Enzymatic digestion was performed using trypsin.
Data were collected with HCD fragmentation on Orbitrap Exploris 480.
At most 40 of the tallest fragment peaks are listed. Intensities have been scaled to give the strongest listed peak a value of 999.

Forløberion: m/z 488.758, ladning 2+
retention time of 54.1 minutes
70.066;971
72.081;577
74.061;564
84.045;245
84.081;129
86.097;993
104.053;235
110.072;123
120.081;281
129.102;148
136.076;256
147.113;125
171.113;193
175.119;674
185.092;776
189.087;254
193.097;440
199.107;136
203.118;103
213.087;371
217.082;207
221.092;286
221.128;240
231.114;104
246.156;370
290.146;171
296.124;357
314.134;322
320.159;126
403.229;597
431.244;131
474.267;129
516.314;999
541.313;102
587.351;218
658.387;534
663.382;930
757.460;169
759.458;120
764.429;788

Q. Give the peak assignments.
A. 175.12 y1 +R; 290.15 y2 +D; 403.23 y3 +L; 516.31 y4 +I; 663.38 y5 +F; 764.43 y6 +T; 431.24 y7 2+ +P; 213.09 b2 +DP; 314.13 b3 +T; 296.12 b3-H2O; 185.09 a2; 171.11 internal PT-CO; 199.11 internal PT; 70.07 imm(P); 74.06 imm(T); 86.10 imm(L/I); 120.08 imm(F)

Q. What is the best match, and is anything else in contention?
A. DPTFILDR
How sure: firm
Close rivals: n/a
Likely interfering peptide: GYVALLDAR (2+), giving 221.09 b2; 246.16 y2; 320.16 b3; 474.27 y4; 587.35 y5; 658.39 y6; 757.46 y7